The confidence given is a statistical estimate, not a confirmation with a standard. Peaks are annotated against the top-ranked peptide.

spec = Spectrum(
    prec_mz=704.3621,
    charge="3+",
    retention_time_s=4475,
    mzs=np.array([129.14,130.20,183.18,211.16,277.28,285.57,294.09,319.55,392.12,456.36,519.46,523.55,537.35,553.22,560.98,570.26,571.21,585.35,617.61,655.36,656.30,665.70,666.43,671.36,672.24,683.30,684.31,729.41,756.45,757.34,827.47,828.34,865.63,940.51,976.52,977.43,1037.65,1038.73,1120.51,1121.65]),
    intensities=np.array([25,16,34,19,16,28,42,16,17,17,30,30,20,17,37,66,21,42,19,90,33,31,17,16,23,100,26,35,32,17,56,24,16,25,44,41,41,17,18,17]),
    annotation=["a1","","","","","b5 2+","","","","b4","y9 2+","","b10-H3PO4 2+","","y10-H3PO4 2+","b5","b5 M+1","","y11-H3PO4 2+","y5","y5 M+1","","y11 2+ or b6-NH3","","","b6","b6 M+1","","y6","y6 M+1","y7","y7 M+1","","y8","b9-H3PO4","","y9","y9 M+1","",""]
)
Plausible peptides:
* RGQNNIPLT(+79.97)PLATNTHQR: 0.99
Mods: phosphorylation on T9; Chemical formula: C85H144N31O30P; Monoisotopic mass: 2110.0433 Da; Precursor error: +10.0 ppm; Matched intensity: 64%; Cleavages seen: 8 of 17; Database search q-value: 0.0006; From protein: Serine/threonine-protein kinase KIN2 (KIN2, P13186); Position in protein: 1023-1040; Species: Saccharomyces cerevisiae; Measured neutral mass: 2110.064 Da; Stretches of unproven order: R1-N4, P7-T9, N14-R18

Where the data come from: Biological source: Saccharomyces cerevisiae. Cleaved with trypsin. Which instrument? Orbitrap Fusion Lumos. MS2 resolution: low (0.5 m/z tolerance).